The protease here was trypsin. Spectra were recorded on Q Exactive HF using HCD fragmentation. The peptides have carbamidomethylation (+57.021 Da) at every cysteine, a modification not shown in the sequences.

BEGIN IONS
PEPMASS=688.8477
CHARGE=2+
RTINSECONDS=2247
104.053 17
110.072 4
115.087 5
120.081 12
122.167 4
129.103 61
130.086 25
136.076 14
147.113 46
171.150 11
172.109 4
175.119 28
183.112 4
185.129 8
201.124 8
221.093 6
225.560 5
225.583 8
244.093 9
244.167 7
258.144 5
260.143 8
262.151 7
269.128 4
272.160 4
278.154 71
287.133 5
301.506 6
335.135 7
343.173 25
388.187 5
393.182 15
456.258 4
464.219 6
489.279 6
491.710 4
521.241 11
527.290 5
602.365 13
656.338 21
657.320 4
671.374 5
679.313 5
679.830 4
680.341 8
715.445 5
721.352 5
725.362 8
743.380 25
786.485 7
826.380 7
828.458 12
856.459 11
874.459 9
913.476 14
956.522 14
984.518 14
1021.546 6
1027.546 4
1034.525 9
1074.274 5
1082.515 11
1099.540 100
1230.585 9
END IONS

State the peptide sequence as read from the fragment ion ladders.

Precursor (2+) at m/z 688.8477: neutral mass 1375.681 Da.

Reading from the C-terminal end, the y series starts at water plus a proton (19.018):
y1 147.113: +128.095 = K
y2 278.154: +131.041 = M
y3 393.182: +115.028 = D
y4 464.219: +71.037 = A
y5 521.241: +57.022 = G
y7 721.352: +200.111 = a gap (could be L/I + S, or T + V, in either order)
y(n) 1034.525: +313.173 = residues not identified by this step
Mass difference, last y ion to MH+: 342.16 = a gap (could be R + W, in either order)

b ladder, read from the N-terminal end, beginning with a proton (1.007):
b(n) 343.173: +342.166 = a gap (could be R + W, in either order)
b(n) 456.258: +113.085 = L/I
b(n) 527.290: +71.032 = A
b(n) 656.338: +129.048 = E
b(n) 743.380: +87.042 = S
b(n) 856.459: +113.079 = L/I
b(n) 913.476: +57.017 = G
b(n) 984.518: +71.042 = A
b(n) 1099.540: +115.022 = D
b(n) 1230.585: +131.045 = M
MH+ - H2O - last b ion: 128.09 = K

What the steps support is <342.166>LAESLGADMK; they leave the rest open. L = Leu or Ile.

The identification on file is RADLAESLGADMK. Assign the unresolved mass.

Gap 342.166 -> RAD (342.165)
The peptide's calculated mass is 1375.677 Da.

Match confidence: near certain
Fragment annotation:
| m/z | ion |
|---|---|
| 104.053 | immonium M |
| 129.103 | y1-H2O |
| 130.086 | y1-NH3 |
| 147.113 | y1 |
| 183.112 | int. SL-H2O |
| 185.129 | int. LA |
| 201.124 | int. SL |
| 244.093 | int. GAD |
| 258.144 | int. SLG |
| 260.143 | y2-H2O |
| 278.154 | y2 |
| 343.173 | b3 |
| 393.182 | y3 |
| 456.258 | b4 |
| 464.219 | y4 |
| 521.241 | y5 |
| 527.290 | b5 |
| 656.338 | b6 |
| 680.341 | prec-NH3++ |
| 721.352 | y7 |
| 725.362 | b7-H2O |
| 743.380 | b7 |
| 828.458 | a8 |
| 856.459 | b8 |
| 913.476 | b9 |
| 956.522 | a10 |
| 984.518 | b10 |
| 1034.525 | y10 |
| 1082.515 | b11-NH3 |
| 1099.540 | b11 |
| 1230.585 | b12 |
Likely co-fragmented peptide: AAGCDDAILLNSR (2+, m/z 688.34): y1 175.119, y2 262.151, y4 489.279, y5 602.365, y6 715.445, y7 786.485